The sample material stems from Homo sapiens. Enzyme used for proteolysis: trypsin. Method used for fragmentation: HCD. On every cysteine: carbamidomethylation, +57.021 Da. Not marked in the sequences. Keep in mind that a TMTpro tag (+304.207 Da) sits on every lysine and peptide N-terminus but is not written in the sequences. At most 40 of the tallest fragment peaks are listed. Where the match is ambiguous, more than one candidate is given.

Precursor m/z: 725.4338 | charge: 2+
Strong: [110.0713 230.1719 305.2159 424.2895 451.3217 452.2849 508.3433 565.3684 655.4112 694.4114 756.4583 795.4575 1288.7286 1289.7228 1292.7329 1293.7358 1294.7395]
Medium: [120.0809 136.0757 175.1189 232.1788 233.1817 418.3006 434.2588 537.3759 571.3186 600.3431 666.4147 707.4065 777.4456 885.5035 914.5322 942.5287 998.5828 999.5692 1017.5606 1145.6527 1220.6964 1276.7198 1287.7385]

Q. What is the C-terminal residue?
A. K, lysine.

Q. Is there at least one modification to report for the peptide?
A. No.

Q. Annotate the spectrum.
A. 120.0809 (F immonium); 305.2159 (whole tag); 424.2895 (a1); 451.3217 (y1); 452.2849 (b1); 508.3433 (y2); 537.3759 (a2); 565.3684 (b2); 655.4112 (y3); 666.4147 (a3); 694.4114 (b3); 756.4583 (y4); 777.4456 (b4-H2O); 795.4575 (b4); 885.5035 (y5); 914.5322 (a5); 942.5287 (b5); 998.5828 (y6)

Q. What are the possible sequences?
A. FLETFGK
Conf.: firm